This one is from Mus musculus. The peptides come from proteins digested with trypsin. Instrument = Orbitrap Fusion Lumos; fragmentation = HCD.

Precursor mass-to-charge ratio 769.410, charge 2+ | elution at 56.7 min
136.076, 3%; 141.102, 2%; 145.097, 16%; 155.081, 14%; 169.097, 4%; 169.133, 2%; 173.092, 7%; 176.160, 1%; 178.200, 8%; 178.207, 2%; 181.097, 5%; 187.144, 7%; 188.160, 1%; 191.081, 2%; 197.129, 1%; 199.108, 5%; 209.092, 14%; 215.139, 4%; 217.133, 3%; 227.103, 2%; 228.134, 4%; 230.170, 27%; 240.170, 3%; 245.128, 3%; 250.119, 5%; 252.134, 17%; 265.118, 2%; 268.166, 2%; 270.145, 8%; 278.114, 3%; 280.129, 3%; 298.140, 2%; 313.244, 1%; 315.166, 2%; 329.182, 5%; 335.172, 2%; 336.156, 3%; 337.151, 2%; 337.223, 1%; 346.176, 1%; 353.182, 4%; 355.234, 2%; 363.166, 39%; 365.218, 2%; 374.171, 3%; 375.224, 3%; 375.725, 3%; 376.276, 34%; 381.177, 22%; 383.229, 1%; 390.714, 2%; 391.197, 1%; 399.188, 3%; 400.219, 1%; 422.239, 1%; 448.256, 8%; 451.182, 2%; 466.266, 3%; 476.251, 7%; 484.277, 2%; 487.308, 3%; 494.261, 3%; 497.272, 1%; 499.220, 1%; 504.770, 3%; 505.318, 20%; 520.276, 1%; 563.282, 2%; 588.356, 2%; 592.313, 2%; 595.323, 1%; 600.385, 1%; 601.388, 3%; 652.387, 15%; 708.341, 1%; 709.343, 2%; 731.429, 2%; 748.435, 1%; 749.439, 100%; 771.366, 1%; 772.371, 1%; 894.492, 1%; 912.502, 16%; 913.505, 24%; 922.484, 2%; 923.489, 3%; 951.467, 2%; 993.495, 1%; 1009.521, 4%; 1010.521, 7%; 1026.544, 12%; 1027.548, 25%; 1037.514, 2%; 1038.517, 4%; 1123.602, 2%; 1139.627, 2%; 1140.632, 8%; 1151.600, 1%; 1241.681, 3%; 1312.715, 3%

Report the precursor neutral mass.
1536.805 Da, which is the difference m/z − 1.00728 multiplied by 2.

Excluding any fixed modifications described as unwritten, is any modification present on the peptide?
Yes - a TMT 6/10/11-plex tag on K11.

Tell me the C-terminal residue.
Lysine (K)

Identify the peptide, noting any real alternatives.
1. EPATINYPFEK[+229.1629]	firm, 99%

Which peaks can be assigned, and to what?
| m/z | ion |
|---|---|
| 376.28 | y(1) +K[+229.1629] |
| 505.32 | y(2) +E |
| 652.39 | y(3) +F |
| 749.44 | y(4) +P |
| 912.50 | y(5) +Y |
| 1026.54 | y(6) +N |
| 1139.63 | y(7) +I |
| 227.10 | b(2) +EP |
| 298.14 | b(3) +A |
| 399.19 | b(4) +T |
| 487.31 | y(2)-H2O |
| 731.43 | y(4)-H2O |
| 894.49 | y(5)-H2O |
| 1009.52 | y(6)-NH3 |
| 504.77 | y(6)-H2O(2+) |
| 209.09 | b(2)-H2O |
| 280.13 | b(3)-H2O |
| 381.18 | b(4)-H2O |
| 494.26 | b(5)-H2O |
| 771.37 | b(7)-H2O |
| 199.11 | a(2) |
| 270.15 | a(3) |
| 141.10 | internal-PA-CO |
| 145.10 | internal-AT-CO |
| 155.08 | internal-AT-H2O |
| 169.10 | internal-PA |
| 173.09 | internal-AT |
| 187.14 | internal-TI-CO |
| 197.13 | internal-TI-H2O |
| 215.14 | internal-TI |
| 217.13 | internal-PF-CO |
| 228.13 | internal-IN |
| 245.13 | internal-PF |
| 250.12 | internal-NY-CO |
| 278.11 | internal-NY |
| 329.18 | internal-TIN |
| 374.17 | internal-PFE |
| 383.23 | internal-PATI |
| 391.20 | internal-INY |
| 400.22 | internal-ATIN |
| 497.27 | internal-PATIN |
| 136.08 | Y immonium |
| 230.17 | tag ion |